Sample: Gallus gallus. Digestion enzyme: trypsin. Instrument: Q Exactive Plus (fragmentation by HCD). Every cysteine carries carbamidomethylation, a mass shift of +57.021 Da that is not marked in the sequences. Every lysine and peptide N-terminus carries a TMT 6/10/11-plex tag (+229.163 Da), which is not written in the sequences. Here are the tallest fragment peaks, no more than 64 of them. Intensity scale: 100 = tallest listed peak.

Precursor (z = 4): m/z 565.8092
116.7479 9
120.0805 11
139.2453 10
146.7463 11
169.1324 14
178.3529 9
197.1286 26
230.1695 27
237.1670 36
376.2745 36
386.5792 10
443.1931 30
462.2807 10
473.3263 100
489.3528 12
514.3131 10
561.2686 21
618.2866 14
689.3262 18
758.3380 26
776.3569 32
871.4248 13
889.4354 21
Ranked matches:
* SEDGASLPVMDLTELPK (90%)
Chemical formula: C93[13C]8H168N20[15N]2O33S; Calculated monoisotopic mass: 2259.2074 Da; Precursor mass error: +0.1 ppm; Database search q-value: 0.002; Measured neutral mass: 2259.208 Da
Marked peaks: int(PV-CO) 169.1324 | int(PV) 197.1286 | whole tag 230.1695 | y2++ 237.1670 | y1 376.2745 | int(PVMD) 443.1931 | y2 473.3263 | b3 561.2686 | b4 618.2866 | b5 689.3262 | b6 776.3569 | b7-H2O 871.4248 | b7 889.4354